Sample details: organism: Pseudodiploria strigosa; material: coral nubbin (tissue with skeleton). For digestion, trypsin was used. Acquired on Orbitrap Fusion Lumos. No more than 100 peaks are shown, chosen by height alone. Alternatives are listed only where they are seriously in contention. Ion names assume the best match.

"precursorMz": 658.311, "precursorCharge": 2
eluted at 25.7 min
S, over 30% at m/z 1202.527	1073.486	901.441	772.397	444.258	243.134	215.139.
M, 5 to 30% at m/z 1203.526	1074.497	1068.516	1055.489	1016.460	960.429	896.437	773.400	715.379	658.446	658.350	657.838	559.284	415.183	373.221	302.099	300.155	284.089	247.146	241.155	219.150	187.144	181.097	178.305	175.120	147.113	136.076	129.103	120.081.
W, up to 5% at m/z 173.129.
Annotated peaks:
- y1 +R, 175.120
- y3 +PT, 373.221
- y4 +A, 444.258
- y5 +D, 559.284
- y7 +GV, 715.379
- y8 +G, 772.397
- y9 +E, 901.441
- y10 +D, 1016.460
- y11 +G, 1073.486
- y12 +E, 1202.527
- b2 +IE, 243.134
- b3 +G, 300.155
- b4 +D, 415.183
- y11-H2O, 1055.489
- a2, 215.139
- internal EGD-H2O, 284.089
- internal EGD, 302.099
- y8 M+1, 773.400
- y11 M+1, 1074.497
- y12 M+1, 1203.526
Peptide matches:
1. IEGDEGGVDAPTR (almost certain)
Formula: C53H86N16O23; Calculated mass: 1314.6052 Da; Matched intensity: 72%; Backbone bonds with an ion: 10 of 12; Precursor neutral mass: 1314.607 Da; Order not fixed by the main ion series: G7-V8, P11-T12